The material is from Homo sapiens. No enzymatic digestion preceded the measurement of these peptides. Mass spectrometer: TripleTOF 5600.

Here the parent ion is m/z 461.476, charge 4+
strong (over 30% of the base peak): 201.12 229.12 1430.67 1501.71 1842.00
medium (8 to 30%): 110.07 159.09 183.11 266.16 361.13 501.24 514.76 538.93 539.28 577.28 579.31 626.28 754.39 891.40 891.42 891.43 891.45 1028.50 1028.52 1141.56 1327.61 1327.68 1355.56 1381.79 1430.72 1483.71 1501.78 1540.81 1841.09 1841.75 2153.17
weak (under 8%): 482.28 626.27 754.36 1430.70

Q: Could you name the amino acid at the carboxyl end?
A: That is lysine (K).

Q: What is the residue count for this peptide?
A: The peptide is 15 residues long.

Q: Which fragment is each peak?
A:
- y5, 626.28
- y6 +K, 754.36
- y7 +H, 891.43
- y8 +H, 1028.50
- y8 2+, 514.76
- y10 +WI, 1327.68
- y11 +C, 1430.67
- y12 +A, 1501.71
- y12 3+, 501.24
- y13 3+ +I, 538.93
- y14 3+ +D, 577.28
- b2 +LD, 229.12
- y12-H2O, 1483.71
- a2, 201.12
- internal-HK, 266.16
- internal-ACW, 361.13
- imm. H, 110.07
- imm. W, 159.09
- y13 3+ isotope, 539.28

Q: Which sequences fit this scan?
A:
* LDIACWIHHKYNSDK [99%]